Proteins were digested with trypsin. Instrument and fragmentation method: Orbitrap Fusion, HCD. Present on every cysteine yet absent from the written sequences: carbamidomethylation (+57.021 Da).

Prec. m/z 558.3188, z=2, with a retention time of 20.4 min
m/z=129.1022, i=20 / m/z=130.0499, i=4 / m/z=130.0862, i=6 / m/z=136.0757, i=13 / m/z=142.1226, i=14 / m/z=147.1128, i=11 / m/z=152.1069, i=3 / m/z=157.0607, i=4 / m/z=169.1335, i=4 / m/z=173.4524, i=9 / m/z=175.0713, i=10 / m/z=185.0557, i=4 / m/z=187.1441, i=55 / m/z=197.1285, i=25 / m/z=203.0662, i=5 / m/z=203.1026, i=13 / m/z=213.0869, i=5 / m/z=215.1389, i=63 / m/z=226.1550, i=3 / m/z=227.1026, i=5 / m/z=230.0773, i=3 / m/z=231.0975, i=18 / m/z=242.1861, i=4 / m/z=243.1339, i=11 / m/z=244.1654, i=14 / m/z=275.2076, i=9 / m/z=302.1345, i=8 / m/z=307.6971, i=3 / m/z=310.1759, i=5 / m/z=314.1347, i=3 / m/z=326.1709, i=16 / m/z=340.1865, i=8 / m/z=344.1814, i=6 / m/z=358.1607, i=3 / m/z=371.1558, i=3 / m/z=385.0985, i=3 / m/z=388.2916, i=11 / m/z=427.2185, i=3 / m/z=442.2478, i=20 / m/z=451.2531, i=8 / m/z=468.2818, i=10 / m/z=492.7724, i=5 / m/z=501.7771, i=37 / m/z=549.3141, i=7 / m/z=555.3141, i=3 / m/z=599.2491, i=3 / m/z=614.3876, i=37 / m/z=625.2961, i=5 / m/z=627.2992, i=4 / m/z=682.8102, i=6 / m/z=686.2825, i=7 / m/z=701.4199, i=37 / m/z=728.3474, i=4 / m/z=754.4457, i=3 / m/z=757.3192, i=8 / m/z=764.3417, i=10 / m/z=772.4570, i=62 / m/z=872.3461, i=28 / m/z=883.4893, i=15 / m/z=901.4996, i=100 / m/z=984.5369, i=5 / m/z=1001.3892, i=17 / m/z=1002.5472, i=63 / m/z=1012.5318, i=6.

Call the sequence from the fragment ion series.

The 2+ precursor ion, m/z 558.3188, has neutral mass 1114.623 Da.

From the C-terminus, the y series, with water plus one proton (19.018) as its origin:
y1 147.1128: +128.0950 = K
y2 275.2076: +128.0948 = K
y3 388.2916: +113.0840 = L/I
y5 614.3876: +226.0960 = possibly E + P (order not shown)
y6 701.4199: +87.0323 = S
y7 772.4570: +71.0371 = A
y8 901.4996: +129.0426 = E
y9 1002.5472: +101.0476 = T
The gap from the last y ion to the whole peptide (MH+) is 113.08, which corresponds to L/I

b series read N-terminus first; origin at a proton (1.007):
b2 215.1389: +214.1316 = possibly L/I + T (order not shown)
b3 344.1814: +129.0425 = E
b(n) 728.3474: +384.1660 = an unresolved gap
Remaining mass between the last b ion and MH+ - H2O: 369.27 = an unresolved gap

Reading, N- to C-terminus: LTEAS<gap 226.0960>LKK (unresolved stretches are given as masses). Any L could be I.

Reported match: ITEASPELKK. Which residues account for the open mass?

Gap 226.0960 -> PE (226.095)
The whole peptide comes to 1114.623 Da, against 1114.623 measured.

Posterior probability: 99%
Marked peaks: 129.1022 y1-H2O+ | 130.0862 y1-NH3+ | 147.1128 y1+ | 187.1441 a2+ | 197.1285 b2-H2O+ | 203.1026 TE-CO internal | 213.0869 TE-H2O internal | 215.1389 b2+ | 227.1026 PE internal | 231.0975 TE internal | 242.1861 LK internal | 275.2076 y2+ | 302.1345 TEA internal | 307.6971 y5++ | 314.1347 SPE internal | 326.1709 b3-H2O+ | 340.1865 PEL internal | 344.1814 b3+ | 388.2916 y3+ | 427.2185 SPEL internal | 442.2478 y8-H2O++ | 451.2531 y8++ | 468.2818 PELK internal | 492.7724 y9-H2O++ | 501.7771 y9++ | 549.3141 prec-H2O++ | 614.3876 y5+ | 701.4199 y6+ | 728.3474 b7+ | 754.4457 y7-H2O+ | 772.4570 y7+ | 883.4893 y8-H2O+ | 901.4996 y8+ | 984.5369 y9-H2O+ | 1002.5472 y9+
Probable second peptide in the scan: IEDASCEYK [z=2] - 243.1339 b2+ | 310.1759 y2+ | 358.1607 b3+ | 599.2491 y4+ | 686.2825 y5+ | 757.3192 y6+ | 872.3461 y7+ | 1001.3892 y8+